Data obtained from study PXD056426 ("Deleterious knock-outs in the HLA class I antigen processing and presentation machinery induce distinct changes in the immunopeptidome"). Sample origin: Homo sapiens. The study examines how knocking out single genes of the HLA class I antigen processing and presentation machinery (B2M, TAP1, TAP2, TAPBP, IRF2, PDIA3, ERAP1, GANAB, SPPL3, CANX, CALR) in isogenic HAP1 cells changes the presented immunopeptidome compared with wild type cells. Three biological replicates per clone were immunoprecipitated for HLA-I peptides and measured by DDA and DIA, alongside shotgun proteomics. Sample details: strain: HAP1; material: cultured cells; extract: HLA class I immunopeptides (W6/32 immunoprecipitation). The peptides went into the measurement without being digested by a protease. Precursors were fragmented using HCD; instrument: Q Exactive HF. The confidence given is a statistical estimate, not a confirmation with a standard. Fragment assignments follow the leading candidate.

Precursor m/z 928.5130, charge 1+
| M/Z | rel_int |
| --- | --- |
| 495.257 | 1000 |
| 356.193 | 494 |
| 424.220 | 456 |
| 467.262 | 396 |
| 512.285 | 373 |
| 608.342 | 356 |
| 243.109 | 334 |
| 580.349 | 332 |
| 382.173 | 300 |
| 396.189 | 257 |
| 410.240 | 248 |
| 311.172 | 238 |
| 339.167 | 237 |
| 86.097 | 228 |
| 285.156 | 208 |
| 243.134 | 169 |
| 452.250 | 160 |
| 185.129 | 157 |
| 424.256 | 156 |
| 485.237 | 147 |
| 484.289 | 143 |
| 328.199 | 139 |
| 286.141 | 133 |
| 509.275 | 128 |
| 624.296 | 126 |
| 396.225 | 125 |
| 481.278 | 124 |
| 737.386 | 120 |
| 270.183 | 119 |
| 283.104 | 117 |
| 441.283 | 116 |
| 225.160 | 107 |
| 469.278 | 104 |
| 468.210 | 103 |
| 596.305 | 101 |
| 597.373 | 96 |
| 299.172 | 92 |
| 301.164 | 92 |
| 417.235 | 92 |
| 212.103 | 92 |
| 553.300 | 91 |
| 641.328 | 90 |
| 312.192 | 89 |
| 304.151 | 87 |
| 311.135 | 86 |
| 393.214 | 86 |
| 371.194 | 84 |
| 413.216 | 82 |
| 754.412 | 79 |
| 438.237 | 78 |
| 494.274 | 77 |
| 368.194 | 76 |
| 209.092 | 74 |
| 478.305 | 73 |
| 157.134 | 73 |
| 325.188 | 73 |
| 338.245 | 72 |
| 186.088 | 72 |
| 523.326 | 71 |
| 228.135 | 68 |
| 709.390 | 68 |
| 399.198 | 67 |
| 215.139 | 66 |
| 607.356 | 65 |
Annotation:
ion	m/z
y(3) +EGV	304.151
y(4) +L	417.235
b(3) +GVL	270.183
b(6) +GNA	512.285
b(8) +LE	754.412
y(3)-H2O	286.141
y(7)-H2O	641.328
b(5)-NH3	424.220
b(6)-H2O	494.274
b(6)-NH3	495.257
b(7)-H2O	607.356
b(7)-NH3	608.342
b(8)-NH3	737.386
a(6)	484.289
int. GNA	243.109
int. LGN	285.156
int. NAL	299.172
int. LGNA	356.193
int. ALEG	371.194
immonium L/I	86.097
Peptide call: GVLGNALEGV
Certainty: 0.90
Elemental formula: C40H69N11O14
Cleavages seen: 4 of 9
Order not shown by the fragments: G1-L3, G4-A6, G9-V10